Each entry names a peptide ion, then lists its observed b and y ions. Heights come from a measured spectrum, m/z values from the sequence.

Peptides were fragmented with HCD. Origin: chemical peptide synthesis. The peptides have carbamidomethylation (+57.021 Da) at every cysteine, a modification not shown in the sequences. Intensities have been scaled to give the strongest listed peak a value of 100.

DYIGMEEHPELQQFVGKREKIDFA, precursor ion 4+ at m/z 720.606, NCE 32
(237.123) 13 "y2"
(279.098) 76 "b2"
(352.150) 3 "y3"
(392.182) 7 "b3"
(449.203) 3 "b4"
(593.329) 3 "y5"
(635.679) 6 "y16^3"
(655.367) 3 "y11^2"
(681.365) 11 "y17^3"
(719.396) 4 "y12^2"
(722.372) 3 "y6"
(724.380) 8 "y18^3"
(767.394) 9 "y19^3"
(811.074) 13 "y20^3"
(830.081) 100 "y21^3"
(839.967) 4 "y14^2"
(867.776) 36 "y22^3"
(878.473) 3 "y7"
(904.489) 8 "y15^2"
(953.015) 68 "y16^2"
(1021.545) 10 "y17^2"
(1063.589) 9 "y9"
(1086.066) 5 "y18^2"
(1150.587) 5 "y19^2"
(1162.658) 5 "y10"

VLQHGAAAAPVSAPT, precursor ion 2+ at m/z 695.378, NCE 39
(213.160) 1 "b2"
(217.118) 100 "y2"
(288.155) 3 "y3"
(341.218) 2 "b3"
(374.709) 1 "b8^2"
(410.227) 2 "b9^2"
(478.277) 6 "b4"
(535.299) 7 "b5"
(589.302) 1 "y13^2"
(606.336) 12 "b6"
(677.373) 16 "b7"
(748.410) 25 "b8"
(819.447) 30 "b9"
(1015.568) 2 "b11"

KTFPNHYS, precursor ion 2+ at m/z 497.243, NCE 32
(230.150) 14 "b2"
(269.113) 41 "y2"
(363.190) 47 "b6^2"
(377.218) 12 "b3"
(406.172) 47 "y3"
(444.722) 12 "b7^2"
(520.215) 19 "y4"
(588.314) 39 "b5"
(617.268) 100 "y5"
(725.373) 75 "b6"
(764.336) 59 "y6"
(865.384) 44 "y7"

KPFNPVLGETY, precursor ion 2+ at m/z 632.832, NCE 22
(182.081) 43 "y1"
(226.155) 2 "b2"
(283.129) 89 "y2"
(342.197) 1 "b6^2"
(373.223) 4 "b3"
(412.171) 3 "y3"
(427.250) 1 "b8^2"
(469.193) 7 "y4"
(487.266) 10 "b4"
(491.771) 18 "b9^2"
(542.295) 54 "b10^2"
(582.277) 13 "y5"
(683.388) 30 "b6"
(778.398) 11 "y7"
(796.472) 52 "b7"
(853.493) 16 "b8"
(892.441) 2 "y8"
(982.536) 100 "b9"
(1083.583) 43 "b10"

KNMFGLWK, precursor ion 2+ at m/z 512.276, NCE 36
(147.113) 65 "y1"
(243.145) 14 "b2"
(333.192) 100 "y2"
(374.186) 11 "b3"
(446.276) 12 "y3"
(503.298) 40 "y4"
(521.254) 2 "b4"
(578.276) 8 "b5"
(650.366) 32 "y5"
(691.360) 22 "b6"
(781.407) 37 "y6"
(877.439) 5 "b7"
(895.449) 57 "y7"

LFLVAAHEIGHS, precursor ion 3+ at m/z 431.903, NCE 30
(106.050) 9 "y1"
(243.109) 17 "y2"
(261.160) 100 "b2"
(300.130) 17 "y3"
(340.162) 41 "y6^2"
(374.244) 4 "b3"
(375.680) 31 "y7^2"
(411.199) 77 "y8^2"
(413.214) 25 "y4"
(441.248) 2 "b8^2"
(460.733) 74 "y9^2"
(517.275) 64 "y10^2"
(542.257) 25 "y5"
(590.809) 21 "y11^2"
(679.316) 38 "y6"
(750.353) 27 "y7"
(821.390) 68 "y8"
(881.488) 2 "b8"
(920.458) 23 "y9"

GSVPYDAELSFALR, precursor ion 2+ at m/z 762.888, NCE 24
(244.129) 1 "b3"
(359.240) 1 "y3"
(506.309) 2 "y4"
(593.341) 5 "y5"
(641.327) 100 "y11^2"
(690.862) 6 "y12^2"
(706.425) 5 "y6"
(835.467) 5 "y7"
(906.504) 5 "y8"
(1021.531) 9 "y9"
(1184.595) 5 "y10"
(1281.647) 19 "y11"

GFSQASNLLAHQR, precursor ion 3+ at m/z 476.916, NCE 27
(175.119) 7 "y1"
(205.097) 26 "b2"
(220.622) 1 "y3^2"
(256.140) 4 "y4^2"
(292.129) 5 "b3"
(303.178) 9 "y2"
(312.682) 1 "y5^2"
(369.224) 4 "y6^2"
(426.246) 8 "y7^2"
(440.236) 23 "y3"
(469.762) 28 "y8^2"
(505.281) 74 "y9^2"
(511.274) 41 "y4"
(569.310) 19 "y10^2"
(612.826) 100 "y11^2"
(624.358) 29 "y5"
(686.360) 2 "y12^2"
(737.442) 7 "y6"
(851.485) 6 "y7"
(938.517) 8 "y8"
(1009.554) 14 "y9"

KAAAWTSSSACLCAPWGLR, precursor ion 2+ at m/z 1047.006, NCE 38
(175.119) 51 "y1"
(271.176) 42 "b3"
(342.214) 47 "b4"
(628.357) 100 "y5"
(629.341) 13 "b6"
(699.394) 28 "y6"
(859.424) 46 "y7"
(972.508) 35 "y8"
(1132.539) 44 "y9"
(1203.576) 39 "y10"
(1290.608) 55 "y11"
(1377.640) 47 "y12"
(1464.672) 78 "y13"
(1465.656) 28 "b14"
(1565.720) 60 "y14"
(1751.799) 16 "y15"